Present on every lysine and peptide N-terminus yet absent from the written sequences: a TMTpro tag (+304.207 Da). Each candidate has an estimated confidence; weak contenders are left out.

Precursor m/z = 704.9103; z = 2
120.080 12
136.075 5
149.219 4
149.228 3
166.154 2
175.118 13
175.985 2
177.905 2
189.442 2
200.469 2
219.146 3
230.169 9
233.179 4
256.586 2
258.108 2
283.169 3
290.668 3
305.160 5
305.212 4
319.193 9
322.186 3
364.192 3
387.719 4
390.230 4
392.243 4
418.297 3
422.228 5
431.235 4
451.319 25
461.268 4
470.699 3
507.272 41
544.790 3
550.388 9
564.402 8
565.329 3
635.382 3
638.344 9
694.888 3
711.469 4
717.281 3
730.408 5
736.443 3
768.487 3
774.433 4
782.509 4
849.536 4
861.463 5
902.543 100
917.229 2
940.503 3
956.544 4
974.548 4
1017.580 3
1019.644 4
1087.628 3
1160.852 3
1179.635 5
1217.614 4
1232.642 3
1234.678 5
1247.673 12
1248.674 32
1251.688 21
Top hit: SDPVASLIFR
P(correct): 99%
Modified residues: only the fixed ones; Calculated monoisotopic mass: 1407.8047 Da; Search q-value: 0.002; Species: Mus musculus; Observed mass: 1407.806 Da; Order taken from the database: P3-A5
Peak labels: 120.08 = F immonium, 175.12 = y1, 305.16 = y2-NH3, 305.21 = cleaved tag, 322.19 = y2, 392.24 = b1, 507.27 = b2, 635.38 = y5, 774.43 = b5, 861.46 = b6, 902.54 = y8, 956.54 = b7-H2O, 974.55 = b7, 1017.58 = y9, 1087.63 = b8, 1234.68 = b9

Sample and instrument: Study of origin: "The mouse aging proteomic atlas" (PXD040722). Organism(s): Mus musculus. The sample: strain: C57BL/6J; genotype: wild type; mixed in run: ages 6, 15, 24 and 30 months. Protein cleavage by trypsin. Instrument: Orbitrap Fusion Lumos.